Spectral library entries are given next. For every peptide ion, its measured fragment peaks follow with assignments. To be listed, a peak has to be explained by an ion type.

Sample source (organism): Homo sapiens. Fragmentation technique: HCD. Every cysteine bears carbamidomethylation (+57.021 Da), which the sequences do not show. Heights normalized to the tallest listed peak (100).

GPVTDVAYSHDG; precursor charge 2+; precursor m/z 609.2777
110.072 10 imm(H)
127.087 46 a2
136.076 4 imm(Y)
155.082 100 b2
169.134 11 int(PV-CO)
173.129 2 int(VT-CO)
197.103 1 int(SH-CO)
197.129 4 int(PV)
201.123 2 int(VT)
217.082 2 int(TD)
225.099 12 int(SH)
226.155 26 a3
236.140 5 b3-H2O
253.093 7 int(HD)
254.150 28 b3
280.168 3 int(PVT-H2O)
286.140 2 int(DVA)
298.140 2 int(VTD-H2O)
298.177 4 int(PVT)
316.151 5 int(VTD)
327.203 6 a4
328.126 39 y3
337.187 10 b4-H2O
340.125 6 int(SHD)
355.199 12 b4
370.150 1 int(YSH-H2O)
387.186 3 int(TDVA)
388.161 3 int(YSH)
397.147 4 y4-H2O
413.203 5 int(PVTD)
415.158 38 y4
442.234 1 a5
452.215 7 b5-H2O
459.196 4 int(AYSH)
470.225 8 b5
503.191 5 int(YSHD)
551.287 5 b6-H2O
560.211 2 y5-H2O
571.766 3 b11++
578.222 26 y5
580.765 3 y11++
600.273 4 parent-H2O++
600.765 3 parent-NH3++
631.248 2 y6-H2O
640.329 2 b7
649.258 39 y6
730.322 2 y7-H2O
748.327 27 y7
863.353 30 y8
946.393 6 y9-H2O
964.402 72 y9
1045.464 2 y10-H2O
1063.469 17 y10
Confidence in the match: very strong

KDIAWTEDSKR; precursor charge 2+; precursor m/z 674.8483
175.119 40 y1
226.118 12 b2-H2O
244.129 17 b2
357.215 23 b3
390.246 21 y3
428.250 20 b4
634.315 14 y5
735.364 88 y6
921.441 100 y7
1105.564 54 y9
1220.584 61 y10
Confidence in the match: very strong

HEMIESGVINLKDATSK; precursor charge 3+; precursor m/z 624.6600
129.103 94 y1-H2O
130.087 19 y1-NH3
147.113 28 y1
159.092 17 y3-H2O++
200.139 14 int(IN-CO)
215.139 19 int(IE-CO)
216.134 10 y2-H2O
228.135 29 int(IN)
234.145 30 y2
239.114 30 a2
243.133 10 int(IE)
244.130 11 int(KD)
249.099 28 b2-H2O
261.091 16 int(EM)
267.109 67 b2
312.154 21 int(IES-H2O)
330.166 50 int(IES)
335.194 14 y3
355.157 16 b6-H2O++
380.139 40 b3-H2O
383.663 11 b7-H2O++
398.150 29 b3
406.231 32 y4
438.744 13 y8++
471.258 10 int(NLKD)
495.288 14 y9++
511.234 39 b4
521.255 46 y5
631.342 11 y6-H2O
640.275 30 b5
649.353 66 y6
762.439 38 y7
766.321 42 b7-H2O
784.331 100 b7
855.405 32 a8
858.469 10 y8-H2O
859.452 38 y8-NH3
865.388 14 b8-H2O
876.481 80 y8
883.399 97 b8
972.546 9 y9-NH3
989.566 44 y9
996.481 17 b9
1110.536 14 b10
1145.663 11 y11
1232.693 15 y12
Confidence in the match: very strong

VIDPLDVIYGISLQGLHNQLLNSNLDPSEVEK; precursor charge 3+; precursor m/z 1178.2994
129.104 4 y1-H2O
136.078 4 imm(Y)
147.115 3 y1
183.151 9 int(PL-CO)
185.094 4 int(PS)
185.167 29 a2
201.126 2 int(IS)
211.147 6 int(PL)
213.089 4 int(DP)
213.162 14 b2
229.121 3 int(ID)
242.153 3 int(LQ)
258.148 5 y2-H2O
276.158 5 y2
296.127 3 int(PSE-H2O)
314.139 4 int(PSE)
326.174 45 int(IDP)
328.190 20 b3
375.228 9 y3
397.249 12 a4
413.209 5 int(LDPS)
425.244 36 b4
441.203 25 int(DPLD)
504.273 3 y4
510.337 6 a5
538.330 17 b5
542.253 6 int(PSEVE)
591.305 3 y5
625.360 2 a6
635.346 5 b6-H2O
653.358 27 b6
670.348 4 y6-H2O
688.358 100 y6
701.393 6 int(PLDVIY)
752.427 23 b7
803.387 11 y7
865.512 10 b8
916.477 5 y8
1004.024 3 y18++
1028.582 3 b9
1029.570 3 b19-H2O++
1030.522 5 y9
1059.544 3 y19-NH3++
1117.551 8 y10
1168.113 9 y21++
1199.674 2 b22-H2O++
1231.593 13 y11
1244.645 5 y23-NH3++
1253.175 16 y23++
1326.190 3 y24-NH3++
1326.691 5 y24-NH3++ isotope
1334.703 18 y24++
1344.675 7 y12
1382.731 4 y25-NH3++
1391.244 9 y25++
1391.742 22 y25++ isotope
1440.772 4 y26++
1603.353 3 y29++
1603.860 9 y29++ isotope
1660.868 3 y30++
1661.371 6 y30++ isotope
1699.872 4 y15
Confidence in the match: very strong

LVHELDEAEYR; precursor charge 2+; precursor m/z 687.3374
110.071 34 imm(H)
136.076 7 imm(Y)
175.119 14 y1
185.165 9 a2
213.160 1 b2
215.138 2 int(EL-CO)
237.135 6 int(VH)
239.113 4 int(HE-CO)
243.134 2 int(EL)
249.097 6 int(HE-H2O)
267.108 25 int(HE)
321.155 2 y2-NH3
332.207 4 b3-H2O
338.181 29 y2
350.217 27 b3
362.183 3 int(HEL-H2O)
366.179 2 int(VHE)
380.192 2 int(HEL)
479.264 11 b4
495.220 2 int(HELD)
538.260 10 y4
572.257 2 y9-H2O++
572.760 2 y9-H2O++ isotope
581.261 100 y9++
592.354 2 b5
630.793 7 y10++
649.289 2 y5-H2O
667.300 22 y5
678.330 13 parent-H2O++
782.327 23 y6
895.411 49 y7
1006.448 6 y8-H2O
1024.457 54 y8
1161.520 18 y9
Confidence in the match: very strong